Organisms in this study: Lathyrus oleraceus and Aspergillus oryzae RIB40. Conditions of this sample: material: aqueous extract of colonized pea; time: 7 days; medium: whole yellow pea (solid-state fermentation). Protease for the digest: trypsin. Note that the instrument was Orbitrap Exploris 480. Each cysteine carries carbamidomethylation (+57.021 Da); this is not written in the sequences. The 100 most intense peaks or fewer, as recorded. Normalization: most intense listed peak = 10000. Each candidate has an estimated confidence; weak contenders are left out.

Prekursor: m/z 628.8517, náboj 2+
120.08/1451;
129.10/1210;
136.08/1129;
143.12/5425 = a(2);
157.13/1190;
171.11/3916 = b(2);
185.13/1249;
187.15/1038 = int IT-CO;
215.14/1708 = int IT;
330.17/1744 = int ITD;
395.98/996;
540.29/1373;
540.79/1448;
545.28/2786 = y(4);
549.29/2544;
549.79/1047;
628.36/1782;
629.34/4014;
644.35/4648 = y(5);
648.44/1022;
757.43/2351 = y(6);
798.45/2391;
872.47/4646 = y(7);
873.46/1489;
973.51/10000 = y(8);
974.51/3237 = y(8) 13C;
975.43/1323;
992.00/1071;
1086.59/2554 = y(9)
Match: AVITDIVNQQR, secure
PTMs: none
Formula: C53H93N17O18
Calculated monoisotopic mass: 1255.6884 Da
Mass error: +0.3 ppm
Species: Aspergillus oryzae
Order not fixed by the main ion series: A1-V2, N8-R11